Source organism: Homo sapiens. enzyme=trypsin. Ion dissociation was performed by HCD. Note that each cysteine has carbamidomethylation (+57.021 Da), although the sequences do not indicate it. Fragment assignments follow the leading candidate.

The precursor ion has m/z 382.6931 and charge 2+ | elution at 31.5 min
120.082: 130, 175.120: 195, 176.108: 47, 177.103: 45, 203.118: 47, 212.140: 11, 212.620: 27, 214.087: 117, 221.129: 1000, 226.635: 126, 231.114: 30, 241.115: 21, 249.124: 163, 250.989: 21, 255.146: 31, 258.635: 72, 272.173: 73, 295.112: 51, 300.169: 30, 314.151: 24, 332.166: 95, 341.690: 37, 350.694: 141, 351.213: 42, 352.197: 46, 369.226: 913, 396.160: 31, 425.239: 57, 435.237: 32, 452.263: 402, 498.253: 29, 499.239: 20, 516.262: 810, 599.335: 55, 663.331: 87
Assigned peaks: 120.082 (immonium F), 175.120 (y1), 221.129 (a2), 226.635 (y4-CH4SO^2), 231.114 (b2-H2O), 249.124 (b2), 255.146 (y2-NH3), 258.635 (y4^2), 272.173 (y2), 295.112 (internal FM[Oxidation]), 300.169 (y5-CH4SO^2), 332.166 (y5^2), 350.694 (parent-CH4SO^2), 351.213 (y3-H2O), 352.197 (y3-NH3), 369.226 (y3), 396.160 (b3), 452.263 (y4-CH4SO), 498.253 (y4-H2O), 499.239 (y4-NH3), 516.262 (y4), 599.335 (y5-CH4SO), 663.331 (y5)
Putative peptide: TFM[Oxidation]PPR, probability 99%
Elemental formula: C34H53N9O9S
Calculated mass: 763.3687 Da
Precursor mass error: +3.9 ppm
Share of listed intensity explained: 90%
From protein: Transmembrane protein 79 (TMEM79, Q9BSE2)
Protein positions: 158-163
Organism: Homo sapiens
Order not fixed by the main ion series: none